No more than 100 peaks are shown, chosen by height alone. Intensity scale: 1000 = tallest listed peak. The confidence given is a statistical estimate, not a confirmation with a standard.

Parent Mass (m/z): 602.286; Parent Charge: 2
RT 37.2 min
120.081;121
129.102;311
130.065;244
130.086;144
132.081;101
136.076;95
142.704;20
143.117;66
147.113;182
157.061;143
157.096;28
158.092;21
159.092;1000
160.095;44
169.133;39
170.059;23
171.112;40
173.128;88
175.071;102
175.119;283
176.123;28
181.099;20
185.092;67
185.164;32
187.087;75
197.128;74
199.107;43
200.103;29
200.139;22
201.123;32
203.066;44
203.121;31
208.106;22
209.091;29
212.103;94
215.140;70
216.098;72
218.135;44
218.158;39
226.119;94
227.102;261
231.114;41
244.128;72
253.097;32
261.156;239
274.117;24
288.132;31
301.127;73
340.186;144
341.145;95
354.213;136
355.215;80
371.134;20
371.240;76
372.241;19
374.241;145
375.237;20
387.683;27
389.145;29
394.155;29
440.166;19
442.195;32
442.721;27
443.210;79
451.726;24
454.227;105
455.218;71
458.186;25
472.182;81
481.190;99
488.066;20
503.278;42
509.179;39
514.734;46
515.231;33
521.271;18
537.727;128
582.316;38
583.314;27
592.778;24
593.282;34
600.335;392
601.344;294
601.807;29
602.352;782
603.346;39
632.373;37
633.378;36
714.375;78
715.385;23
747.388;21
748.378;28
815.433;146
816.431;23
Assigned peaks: 147.113 (y(1) +K), 261.156 (y(2) +N), 374.241 (y(3) +I), 503.278 (y(4) +E), 600.335 (y(5) +P), 714.375 (y(6) +N), 815.433 (y(7) +T), 203.066 (b(2) +SD), 389.145 (b(3) +W), 129.102 (y(1)-H2O), 130.086 (y(1)-NH3), 244.128 (y(2)-NH3), 582.316 (y(5)-H2O), 371.134 (b(3)-H2O), 472.182 (b(4)-H2O), 175.071 (a(2)), 593.282 (p-H2O++), 340.186 (internal-PEI), 341.145 (internal-NPE), 442.195 (internal-TNPE), 454.227 (internal-NPEI), 159.092 (imm. W), 160.095 (imm. W M+1), 601.344 (y(5) M+1), 816.431 (y(7) M+1)
Match: SDWTNPEINK
Probability: 99%
Molecular formula: C52H78N14O19 | Monoisotopic mass: 1202.5568 Da | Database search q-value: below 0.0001 | Neutral mass: 1202.557 Da | Order not shown by the fragments: S1-D2

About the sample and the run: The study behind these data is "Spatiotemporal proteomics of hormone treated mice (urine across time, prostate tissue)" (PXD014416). Organism: Mus musculus. The sample: material: prostate; treatment: untreated; time: 8 weeks. Peptides were generated by digestion with trypsin. MS2 spectra: HCD, acquired on Q Exactive.